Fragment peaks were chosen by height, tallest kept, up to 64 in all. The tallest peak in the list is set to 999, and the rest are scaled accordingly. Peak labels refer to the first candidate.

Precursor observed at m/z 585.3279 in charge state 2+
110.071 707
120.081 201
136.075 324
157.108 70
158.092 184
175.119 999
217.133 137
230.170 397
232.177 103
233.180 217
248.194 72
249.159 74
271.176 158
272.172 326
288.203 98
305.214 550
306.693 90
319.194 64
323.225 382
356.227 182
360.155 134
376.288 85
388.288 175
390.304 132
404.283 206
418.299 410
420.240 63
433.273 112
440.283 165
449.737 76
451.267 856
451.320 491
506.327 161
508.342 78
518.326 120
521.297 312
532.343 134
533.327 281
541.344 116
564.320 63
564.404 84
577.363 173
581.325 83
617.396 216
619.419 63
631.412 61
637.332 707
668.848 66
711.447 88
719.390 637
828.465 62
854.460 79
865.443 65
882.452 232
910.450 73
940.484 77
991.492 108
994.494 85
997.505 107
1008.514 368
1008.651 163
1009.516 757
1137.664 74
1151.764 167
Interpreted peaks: [(175.119, "y1 +R"), (288.203, "y2 +L"), (451.267, "y3 +Y"), (637.332, "y5 +AD"), (418.299, "b1 +[TMTpro]-L"), (533.327, "b2 +D"), (719.390, "b4 +AD"), (882.452, "b5 +Y"), (157.108, "y1-H2O"), (158.092, "y1-NH3"), (271.176, "y2-NH3"), (390.304, "a1"), (854.460, "a5"), (136.075, "imm Y"), (305.214, "intact tag")]
Peptide call: [TMTpro]-LDADYLR
Certainty: 90%
Calculated mass: 1168.6413 Da
Precursor mass error: -0.0 ppm
Matched intensity: 41%
Cleavages seen: 5 of 6
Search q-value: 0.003
Protein's organism: Mus musculus
Neutral mass: 1168.641 Da
Residues whose order the peaks leave open: A3-D4

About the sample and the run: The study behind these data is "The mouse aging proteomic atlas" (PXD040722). The sample derives from Mus musculus. Experimental condition: strain: C57BL/6J; genotype: wild type; mixed in run: ages 6, 15, 24 and 30 months. The protein sample was treated with trypsin for digestion. Instrument used: Orbitrap Fusion Lumos.